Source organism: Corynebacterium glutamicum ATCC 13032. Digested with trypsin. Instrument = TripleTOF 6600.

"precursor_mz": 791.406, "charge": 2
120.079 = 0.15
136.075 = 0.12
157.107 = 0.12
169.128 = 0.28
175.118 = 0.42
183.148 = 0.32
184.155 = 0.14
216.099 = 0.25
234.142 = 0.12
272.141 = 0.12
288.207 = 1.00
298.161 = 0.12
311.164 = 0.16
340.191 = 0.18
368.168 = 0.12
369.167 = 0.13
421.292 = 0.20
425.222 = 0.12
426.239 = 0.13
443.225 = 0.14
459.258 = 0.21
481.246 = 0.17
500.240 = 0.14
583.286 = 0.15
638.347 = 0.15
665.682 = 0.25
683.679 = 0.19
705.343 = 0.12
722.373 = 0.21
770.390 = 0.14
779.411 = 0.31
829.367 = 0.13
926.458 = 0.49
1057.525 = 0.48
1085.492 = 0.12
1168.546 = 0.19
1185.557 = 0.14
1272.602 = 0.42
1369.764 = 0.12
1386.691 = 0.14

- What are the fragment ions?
  y1 +R at 175.12; y2 +L at 288.21; y6 at 722.37; y7 +G at 779.41; y8 +F at 926.46; y9 +M at 1057.53; y10 +Q at 1185.56; y11 +S at 1272.60; y1-H2O at 157.11; y4-NH3 at 443.23; y6-NH3 at 705.34; y10-NH3 at 1168.55; int SQ at 216.10; imm. F at 120.08; imm. Y at 136.08

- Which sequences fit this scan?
  VPLSQMFGYVGDLR 0.99

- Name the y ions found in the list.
  y1, y2, y6, y7, y8, y9, y10 and y11.

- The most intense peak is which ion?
  m/z 288.207 = y2; the last 2 residues (LR), charge 1+.